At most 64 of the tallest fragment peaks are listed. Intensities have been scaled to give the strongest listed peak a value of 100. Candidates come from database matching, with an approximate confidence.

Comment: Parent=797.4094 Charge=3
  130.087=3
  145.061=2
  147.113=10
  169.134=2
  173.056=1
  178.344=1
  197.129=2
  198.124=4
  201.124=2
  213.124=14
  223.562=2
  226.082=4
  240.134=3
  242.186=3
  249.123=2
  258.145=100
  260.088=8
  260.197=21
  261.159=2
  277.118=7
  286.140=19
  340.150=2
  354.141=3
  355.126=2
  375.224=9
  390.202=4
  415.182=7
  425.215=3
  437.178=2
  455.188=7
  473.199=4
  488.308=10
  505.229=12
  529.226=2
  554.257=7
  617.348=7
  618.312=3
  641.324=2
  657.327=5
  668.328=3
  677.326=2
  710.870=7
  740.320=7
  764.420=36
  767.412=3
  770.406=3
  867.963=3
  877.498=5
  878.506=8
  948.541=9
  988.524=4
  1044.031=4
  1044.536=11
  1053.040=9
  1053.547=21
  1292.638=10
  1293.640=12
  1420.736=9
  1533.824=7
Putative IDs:
- [+57.0215]-DIENQTVLKDNDAIFEIDIK (prob. 0.80)
- D[+57.0215]IENQTVLKDNDAIFEIDIK (prob. 0.05)
Protein match: Titin (Ttn, A2ASS6); Residues: 9549-9568; Protein's organism: Mus musculus
Assignments under the best match: 130.087 -> y1-NH3, 145.061 -> a1, 147.113 -> y1, 173.056 -> b1, 201.124 -> internal-TV, 242.186 -> y2-H2O, 249.123 -> internal-FE-CO, 258.145 -> a2, 260.197 -> y2, 261.159 -> internal-IF, 277.118 -> internal-FE, 286.140 -> b2, 375.224 -> y3, 390.202 -> internal-IFE, 415.182 -> b3, 473.199 -> internal-ENQT, 488.308 -> y4, 505.229 -> internal-FEID, 529.226 -> b4, 617.348 -> y5, 710.870 -> y12^2, 740.320 -> b6-H2O, 764.420 -> y6, 767.412 -> y13^2, 877.498 -> y7, 948.541 -> y8, 988.524 -> y17^2, 1044.031 -> y18-H2O^2, 1044.536 -> y18-NH3^2, 1053.040 -> y18^2, 1053.547 -> y18^2+i, 1292.638 -> y11, 1293.640 -> y11+i, 1420.736 -> y12, 1533.824 -> y13

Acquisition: The sample was taken from Mus musculus. The study examines homozygous knock-in mice carrying the myofibrillar myopathy-associated filamin C p.W2711X truncation to uncover mechanisms of sarcomeric lesion formation. Type I and type II fibers were laser-microdissected from soleus muscle of homozygous and wild-type mice and compared by label-free spectral-counting proteomics. Enzyme: trypsin. The mass spectrometer used for acquisition was Q Exactive.